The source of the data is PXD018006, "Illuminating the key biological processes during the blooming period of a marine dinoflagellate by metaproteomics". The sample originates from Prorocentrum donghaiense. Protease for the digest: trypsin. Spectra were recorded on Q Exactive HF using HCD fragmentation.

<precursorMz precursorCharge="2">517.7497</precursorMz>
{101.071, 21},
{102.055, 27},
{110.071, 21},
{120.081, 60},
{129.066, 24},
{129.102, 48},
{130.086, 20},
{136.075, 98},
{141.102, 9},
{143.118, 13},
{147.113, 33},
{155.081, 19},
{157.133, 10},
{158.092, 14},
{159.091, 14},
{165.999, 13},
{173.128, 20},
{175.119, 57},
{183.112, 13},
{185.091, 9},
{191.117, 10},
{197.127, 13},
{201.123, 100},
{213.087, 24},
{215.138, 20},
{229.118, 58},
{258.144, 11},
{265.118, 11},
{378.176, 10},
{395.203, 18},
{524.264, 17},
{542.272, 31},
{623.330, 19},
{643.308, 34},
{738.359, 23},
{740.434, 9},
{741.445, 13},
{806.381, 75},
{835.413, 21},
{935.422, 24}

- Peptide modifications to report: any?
  No, none to report.

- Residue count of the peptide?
  8 amino acid residues.

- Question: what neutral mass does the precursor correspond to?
  With 1.00728 as the proton mass, (m/z − 1.00728) × 2 = 1033.485 Da.

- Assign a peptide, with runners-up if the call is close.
  VEYTFGYR (very high)

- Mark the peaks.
  175.119,y_1
395.203,y_3
542.272,y_4
806.381,y_6
935.422,y_7
229.118,b_2
158.092,y_1-NH3
378.176,y_3-NH3
524.264,y_4-H2O
201.123,a_2
265.118,YT internal
102.055,E immonium
120.081,F immonium
136.075,Y immonium